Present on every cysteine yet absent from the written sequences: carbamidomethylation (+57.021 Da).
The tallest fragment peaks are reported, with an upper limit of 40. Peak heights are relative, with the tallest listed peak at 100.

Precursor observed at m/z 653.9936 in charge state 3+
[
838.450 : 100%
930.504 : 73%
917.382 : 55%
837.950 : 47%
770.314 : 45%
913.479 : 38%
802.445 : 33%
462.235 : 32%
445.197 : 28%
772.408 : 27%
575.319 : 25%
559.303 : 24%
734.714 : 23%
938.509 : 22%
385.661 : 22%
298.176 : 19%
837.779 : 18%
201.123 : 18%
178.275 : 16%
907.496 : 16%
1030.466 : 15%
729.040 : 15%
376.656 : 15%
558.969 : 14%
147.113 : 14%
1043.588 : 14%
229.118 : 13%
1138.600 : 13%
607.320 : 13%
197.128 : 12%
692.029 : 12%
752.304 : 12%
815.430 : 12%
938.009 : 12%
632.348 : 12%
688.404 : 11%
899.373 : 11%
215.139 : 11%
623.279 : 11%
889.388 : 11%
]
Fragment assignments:
mz,ion
147.113,y1
462.235,y3
575.319,y4
688.404,y5
802.445,y6
930.504,y7
1043.588,y8
623.279,b5
770.314,b6
385.661,b6++
917.382,b7
1030.466,b8
913.479,y7-NH3
752.304,b6-H2O
376.656,b6-H2O++
899.373,b7-H2O
889.388,a7
Candidate: EEHLNM[Oxidation]FIQNLLWEK (prob. 99%)
Calculated mass: 1958.9560 Da
Matched intensity: 47%
Cleavages seen: 9 of 14
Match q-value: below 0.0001
Measured neutral mass: 1958.959 Da

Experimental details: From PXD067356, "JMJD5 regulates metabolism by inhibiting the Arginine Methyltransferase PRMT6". Species listed for the study: Homo sapiens and Mus musculus. PAC digest on HILIC beads (KingFisher) with trypsin; nanoLC on 25 cm Aurora C18 column, 70 min gradient; Orbitrap Fusion Lumos, DIA mode (45 windows). Conditions of this sample: genotype: JMJD5 wild type. The protein sample was treated with trypsin for digestion. Instrument = Orbitrap Fusion Lumos; fragmentation = HCD.